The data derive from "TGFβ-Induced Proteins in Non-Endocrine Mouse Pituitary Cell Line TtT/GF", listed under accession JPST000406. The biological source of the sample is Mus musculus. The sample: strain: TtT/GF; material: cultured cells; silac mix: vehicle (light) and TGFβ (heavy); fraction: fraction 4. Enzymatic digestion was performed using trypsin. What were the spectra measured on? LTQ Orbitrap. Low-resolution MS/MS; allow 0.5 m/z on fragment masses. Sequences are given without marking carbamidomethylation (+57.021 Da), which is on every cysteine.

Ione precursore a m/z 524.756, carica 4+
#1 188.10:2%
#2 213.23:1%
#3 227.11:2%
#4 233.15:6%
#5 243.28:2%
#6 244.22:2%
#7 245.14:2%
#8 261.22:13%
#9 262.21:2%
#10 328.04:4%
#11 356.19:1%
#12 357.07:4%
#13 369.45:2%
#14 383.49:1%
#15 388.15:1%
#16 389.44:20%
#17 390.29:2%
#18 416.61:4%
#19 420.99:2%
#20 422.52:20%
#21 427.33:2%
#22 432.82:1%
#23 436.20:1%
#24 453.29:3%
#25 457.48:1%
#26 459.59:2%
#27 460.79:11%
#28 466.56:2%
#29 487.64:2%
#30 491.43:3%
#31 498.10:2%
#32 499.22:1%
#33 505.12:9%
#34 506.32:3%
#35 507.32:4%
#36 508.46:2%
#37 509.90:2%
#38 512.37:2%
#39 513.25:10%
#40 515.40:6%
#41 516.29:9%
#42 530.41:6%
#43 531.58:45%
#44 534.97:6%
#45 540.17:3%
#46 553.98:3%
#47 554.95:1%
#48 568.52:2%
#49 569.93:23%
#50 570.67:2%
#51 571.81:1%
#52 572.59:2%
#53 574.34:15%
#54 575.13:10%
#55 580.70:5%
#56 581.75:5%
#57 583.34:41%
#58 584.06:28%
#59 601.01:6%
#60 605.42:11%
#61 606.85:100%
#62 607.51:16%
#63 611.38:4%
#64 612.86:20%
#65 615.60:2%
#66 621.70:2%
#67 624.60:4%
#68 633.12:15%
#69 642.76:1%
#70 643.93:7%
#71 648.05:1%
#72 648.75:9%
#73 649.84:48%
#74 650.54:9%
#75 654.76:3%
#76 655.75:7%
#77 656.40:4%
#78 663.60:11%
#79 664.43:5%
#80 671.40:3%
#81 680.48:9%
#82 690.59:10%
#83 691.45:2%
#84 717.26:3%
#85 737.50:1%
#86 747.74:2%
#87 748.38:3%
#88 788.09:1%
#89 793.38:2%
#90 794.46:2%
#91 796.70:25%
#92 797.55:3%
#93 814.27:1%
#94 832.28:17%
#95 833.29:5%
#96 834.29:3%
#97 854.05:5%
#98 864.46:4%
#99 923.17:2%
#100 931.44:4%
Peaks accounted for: 534.97 y10++, 389.44 y11+++ +P, 633.12 y12++ +V, 422.52 y12+++, 690.59 y13++ +D, 460.79 y13+++, 796.70 y15++ +PD, 531.58 y15+++, 854.05 y16++ +D, 569.93 y16+++, 612.86 y17+++ +E, 261.22 b2 +ME, 505.12 b4 +ED, 717.26 b6 +PD, 832.28 b7 +D, 680.48 b12++, 648.75 b18+++, 606.85 y17-H2O+++, 649.84 y18-H2O+++, 233.15 a2, 583.34 b10++ or y11++, 833.29 b7 13C
Sequences that fit:
- MEEDPDDVPHGHITSLAVK(+6.02) (confidence 99%)
PTMs: a heavy SILAC label on K19
Backbone bonds with an ion: 9 of 18
Residues the ladder does not order: M1-E2, P5-D6, H10-H12, I13-V18